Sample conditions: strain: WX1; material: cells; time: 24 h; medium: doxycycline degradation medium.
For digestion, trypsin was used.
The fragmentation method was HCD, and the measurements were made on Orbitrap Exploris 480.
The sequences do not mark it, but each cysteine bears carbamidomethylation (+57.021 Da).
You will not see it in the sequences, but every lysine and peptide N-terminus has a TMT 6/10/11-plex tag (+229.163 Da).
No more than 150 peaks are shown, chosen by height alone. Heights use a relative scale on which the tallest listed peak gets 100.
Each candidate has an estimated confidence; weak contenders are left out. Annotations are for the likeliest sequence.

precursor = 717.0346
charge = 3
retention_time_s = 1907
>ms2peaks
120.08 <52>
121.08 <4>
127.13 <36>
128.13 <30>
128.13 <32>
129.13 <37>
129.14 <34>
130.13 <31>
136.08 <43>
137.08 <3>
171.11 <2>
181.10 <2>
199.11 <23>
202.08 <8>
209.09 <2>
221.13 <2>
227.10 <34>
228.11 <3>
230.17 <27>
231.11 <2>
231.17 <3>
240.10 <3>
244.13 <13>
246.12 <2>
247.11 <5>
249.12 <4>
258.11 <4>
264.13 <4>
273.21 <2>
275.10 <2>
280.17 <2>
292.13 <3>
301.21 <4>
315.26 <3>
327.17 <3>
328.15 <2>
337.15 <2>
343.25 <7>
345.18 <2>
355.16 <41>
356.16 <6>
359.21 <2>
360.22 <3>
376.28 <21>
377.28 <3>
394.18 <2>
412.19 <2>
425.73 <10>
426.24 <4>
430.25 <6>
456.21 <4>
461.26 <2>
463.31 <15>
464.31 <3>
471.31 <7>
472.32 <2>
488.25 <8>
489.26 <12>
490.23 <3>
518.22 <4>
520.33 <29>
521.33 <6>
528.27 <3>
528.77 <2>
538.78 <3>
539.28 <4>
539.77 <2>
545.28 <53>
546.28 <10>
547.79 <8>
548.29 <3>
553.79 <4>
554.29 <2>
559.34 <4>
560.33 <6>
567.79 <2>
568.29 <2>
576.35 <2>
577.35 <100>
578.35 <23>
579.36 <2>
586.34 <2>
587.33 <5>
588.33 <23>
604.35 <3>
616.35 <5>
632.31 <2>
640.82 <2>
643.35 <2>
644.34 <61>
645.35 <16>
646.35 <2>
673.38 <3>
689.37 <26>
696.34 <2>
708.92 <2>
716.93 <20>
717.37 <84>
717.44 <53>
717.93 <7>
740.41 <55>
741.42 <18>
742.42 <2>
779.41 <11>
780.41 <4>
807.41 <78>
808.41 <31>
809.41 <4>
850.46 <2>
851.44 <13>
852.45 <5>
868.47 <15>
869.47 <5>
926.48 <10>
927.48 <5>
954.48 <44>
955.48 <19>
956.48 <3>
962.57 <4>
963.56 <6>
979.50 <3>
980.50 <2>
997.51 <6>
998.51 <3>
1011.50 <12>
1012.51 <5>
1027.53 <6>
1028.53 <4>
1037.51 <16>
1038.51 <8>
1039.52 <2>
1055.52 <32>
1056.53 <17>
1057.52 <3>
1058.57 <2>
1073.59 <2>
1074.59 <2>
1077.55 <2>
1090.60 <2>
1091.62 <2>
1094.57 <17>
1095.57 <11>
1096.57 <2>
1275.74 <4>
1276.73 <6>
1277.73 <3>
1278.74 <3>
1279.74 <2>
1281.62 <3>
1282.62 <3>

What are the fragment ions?
577.35 y4, 807.41 b5, 644.34 b4, 740.41 y5, 545.28 b3, 120.08 imm(F), 954.48 b6, 136.08 imm(Y), 355.16 int(PEQ), 129.13 reporter ion, 127.13 reporter ion, 129.14 reporter ion, 227.10 int(PE), 128.13 reporter ion, 1055.52 b7, 130.13 reporter ion, 808.41 b5 isotope, 128.13 reporter ion, 520.33 y3, 230.17 whole tag, 578.35 y4 isotope, 199.11 int(TP), 376.28 y1, 955.48 b6 isotope, 741.42 y5 isotope, 1094.57 y8, 1056.53 b7 isotope, 1037.51 b7-H2O, 645.35 b4 isotope, 868.47 y6, 463.31 y2, 851.44 y6-NH3, 779.41 a5, 1095.57 y8 isotope, 546.28 b3 isotope, 926.48 a6, 425.73 y6-H2O++, 1038.51 b7-H2O isotope, 547.79 y8++, 1027.53 a7, 997.51 y7, 521.33 y3 isotope, 356.16 int(PEQ) isotope, 430.25 b2, 616.35 a4, 869.47 y6 isotope, 927.48 a6 isotope, 852.45 y6-NH3 isotope, 264.13 int(QY-CO), 1028.53 a7 isotope, 301.21 b1, 249.12 int(FT), 809.41 b5 2nd isotope, 258.11 int(EQ), 518.22 int(PEQY), 426.24 y6-H2O++ isotope, 456.21 int(TPEQ), 539.28 y8-NH3++, 780.41 a5 isotope, 559.34 y4-H2O, 121.08 imm(F) isotope, 137.08 imm(Y) isotope, 1281.62 b9, 377.28 y1 isotope, 1057.52 b7 2nd isotope, 240.10 int(EQ-H2O), 548.29 y8++ isotope, 538.78 y8-H2O++, 998.51 y7 isotope, 979.50 y7-H2O, 956.48 b6 2nd isotope, 464.31 y2 isotope, 292.13 int(QY), 1282.62 b9 isotope, 231.17 whole tag isotope, 228.11 int(PE) isotope, 280.17 y4-H2O++, 328.15 int(TPE), 579.36 y4 2nd isotope, 181.10 int(TP-H2O), 850.46 y6-H2O, 231.11 int(FT-H2O), 221.13 int(FT-CO), 1096.57 y8 2nd isotope, 337.15 int(PEQ-H2O), 171.11 int(TP-CO), 742.42 y5 2nd isotope, 394.18 int(YFT-H2O), 1077.55 y8-NH3, 273.21 a1, 646.35 b4 2nd isotope, 412.19 int(YFT), 209.09 int(PE-H2O), 1039.52 b7-H2O 2nd isotope, 539.77 y8-NH3++ isotope

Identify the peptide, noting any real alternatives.
1. AEDVYFTPEQYGGSK [99%]

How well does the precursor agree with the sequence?
That is an error of +1.8 ppm, since the calculated m/z is 717.0333.

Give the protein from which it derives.
Tetratricopeptide repeat protein (EU348_19050, A0A411DS51, Chryseobacterium indologenes), residues 161 to 175.